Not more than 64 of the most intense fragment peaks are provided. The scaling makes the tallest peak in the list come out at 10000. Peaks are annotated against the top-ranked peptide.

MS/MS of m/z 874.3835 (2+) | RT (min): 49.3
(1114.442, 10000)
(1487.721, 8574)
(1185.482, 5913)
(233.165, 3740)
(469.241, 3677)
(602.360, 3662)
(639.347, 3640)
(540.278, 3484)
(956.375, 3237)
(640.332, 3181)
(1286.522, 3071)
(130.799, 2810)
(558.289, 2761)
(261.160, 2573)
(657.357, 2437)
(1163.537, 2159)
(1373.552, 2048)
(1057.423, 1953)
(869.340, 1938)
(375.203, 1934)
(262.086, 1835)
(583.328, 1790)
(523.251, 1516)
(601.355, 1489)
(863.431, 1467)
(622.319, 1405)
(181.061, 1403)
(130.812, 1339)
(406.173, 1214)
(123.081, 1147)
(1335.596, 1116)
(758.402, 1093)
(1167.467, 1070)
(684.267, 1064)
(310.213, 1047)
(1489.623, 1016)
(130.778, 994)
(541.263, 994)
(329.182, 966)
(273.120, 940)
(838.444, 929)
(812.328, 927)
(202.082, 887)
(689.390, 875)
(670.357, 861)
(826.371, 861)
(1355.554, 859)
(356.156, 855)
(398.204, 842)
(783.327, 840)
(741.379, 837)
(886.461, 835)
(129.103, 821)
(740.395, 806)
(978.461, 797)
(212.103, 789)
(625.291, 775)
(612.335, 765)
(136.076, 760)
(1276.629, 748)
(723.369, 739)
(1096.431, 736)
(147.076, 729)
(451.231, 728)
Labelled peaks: 406.173 [y3 +HSY], 684.267 [y5 +YD], 812.328 [y7 +GA], 869.340 [y8 +G], 956.375 [y9 +S], 1057.423 [y10 +T], 1114.442 [y11 +G], 1185.482 [y12 +A], 1286.522 [y13 +T], 1373.552 [y14 +S], 261.160 [b2 +FL], 375.203 [b3 +N], 1096.431 [y11-H2O], 1167.467 [y12-H2O], 1355.554 [y14-H2O], 233.165 [a2], 202.082 [SGG internal], 273.120 [SGGA internal], 136.076 [Y immonium]
Interpretation: FLNSTAGTSGGAYDHSY [99%]
Mods: none
Chemical formula: C76H106N20O28
Calculated mass: 1746.7485 Da
Intensity explained: 38%
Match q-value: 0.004
Taxon: Homo sapiens
Order not shown by the fragments: F1-L2, G11-A12, Y13-D14, H15-Y17

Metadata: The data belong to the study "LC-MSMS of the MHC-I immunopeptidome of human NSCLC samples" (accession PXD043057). Source species: Homo sapiens. Conditions of this sample: material: lung tumor tissue; clinical group: non-small cell lung carcinoma; extract: MHC class I immunoprecipitation (W6/32), eluted peptides. Enzyme: none (no digestion step). Tandem mass spectra were obtained on orbitrap.